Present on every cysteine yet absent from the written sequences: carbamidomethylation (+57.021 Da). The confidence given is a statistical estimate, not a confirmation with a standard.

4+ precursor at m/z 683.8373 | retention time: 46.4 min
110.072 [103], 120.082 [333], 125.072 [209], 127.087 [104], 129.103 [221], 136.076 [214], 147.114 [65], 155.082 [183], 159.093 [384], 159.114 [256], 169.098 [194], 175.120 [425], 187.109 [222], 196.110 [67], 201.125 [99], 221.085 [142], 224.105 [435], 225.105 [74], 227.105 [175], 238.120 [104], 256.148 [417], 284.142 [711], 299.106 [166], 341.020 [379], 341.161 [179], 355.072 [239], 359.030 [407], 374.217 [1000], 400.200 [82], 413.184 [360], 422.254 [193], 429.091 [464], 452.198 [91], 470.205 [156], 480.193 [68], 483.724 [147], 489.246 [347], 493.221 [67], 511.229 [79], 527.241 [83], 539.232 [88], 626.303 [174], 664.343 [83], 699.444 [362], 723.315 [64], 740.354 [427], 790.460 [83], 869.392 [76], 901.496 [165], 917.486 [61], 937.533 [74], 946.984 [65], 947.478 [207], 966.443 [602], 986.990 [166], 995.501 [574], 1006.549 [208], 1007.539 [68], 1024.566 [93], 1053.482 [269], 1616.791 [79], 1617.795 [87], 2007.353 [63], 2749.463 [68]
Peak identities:
  110.07 imm. H
  120.08 imm. F
  127.09 int GP-28
  155.08 int GP
  159.09 imm. W
  159.11 a2
  169.10 b2-18
  175.12 y1
  187.11 b2
  227.11 int EP
  256.15 int PW-28
  284.14 int PW
  341.16 int GPW
  374.22 y3
  413.18 int PWE
  422.25 int PPAR
  470.21 int GPWE
  483.72 y8^2+
  489.25 y4
  527.24 y9^2+
  626.30 y5
  723.32 y6-17
  740.35 y6
  869.39 y7
  946.98 y17^2+
  966.44 y8
  986.99 y18-17^2+
  995.50 y18^2+
  1053.48 y9
Ranked matches:
#1 VSSGPWEPPARPGTLFSPENHDQAR [90%]
Mass error: +3.6 ppm
Intensity explained: 61%
Source protein: ER degradation-enhancing alpha-mannosidase-like protein 2 (EDEM2, Q9BV94)
Position in protein: 520-544
Residues the ladder does not order: V1-S2, S3-E7, P9-F16, Q23-A24

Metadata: Origin (species): Homo sapiens. Fragmentation = HCD.